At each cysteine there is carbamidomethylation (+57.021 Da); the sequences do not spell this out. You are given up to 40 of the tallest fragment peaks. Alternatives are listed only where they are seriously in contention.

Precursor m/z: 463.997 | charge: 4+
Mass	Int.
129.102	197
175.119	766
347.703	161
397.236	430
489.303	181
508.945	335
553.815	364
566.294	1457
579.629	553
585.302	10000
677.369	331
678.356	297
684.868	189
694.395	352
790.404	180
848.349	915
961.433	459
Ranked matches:
1) VGGDRFDEAIVTYVRR | firm
Modified residues: none; Calculated monoisotopic mass: 1851.9591 Da; Explained intensity: 86%; Bond coverage: 9 of 15; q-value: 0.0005; Taxon: Pseudomonas putida
Ions assigned:
- a2, 129.102
- y1, 175.119
- y5^2, 347.703
- y6^2, 397.236
- y8^2, 489.303
- y12^3, 508.945
- y9^2, 553.815
- y14^3, 566.294
- y15^3, 585.302
- y5-17, 677.369
- y11^2, 684.868
- y5, 694.395

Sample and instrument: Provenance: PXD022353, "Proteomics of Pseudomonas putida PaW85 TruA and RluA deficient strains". The sample was taken from Pseudomonas putida KT2440. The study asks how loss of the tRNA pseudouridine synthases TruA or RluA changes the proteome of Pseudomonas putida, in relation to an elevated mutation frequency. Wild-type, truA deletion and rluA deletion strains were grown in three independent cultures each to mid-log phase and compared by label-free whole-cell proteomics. Sample details: strain: PaW85 (KT2440 isogenic); material: whole cells; genotype: wild type; medium: M9 glucose + casamino acids; time: mid-log phase. enzyme=trypsin. Which instrument? LTQ Orbitrap XL.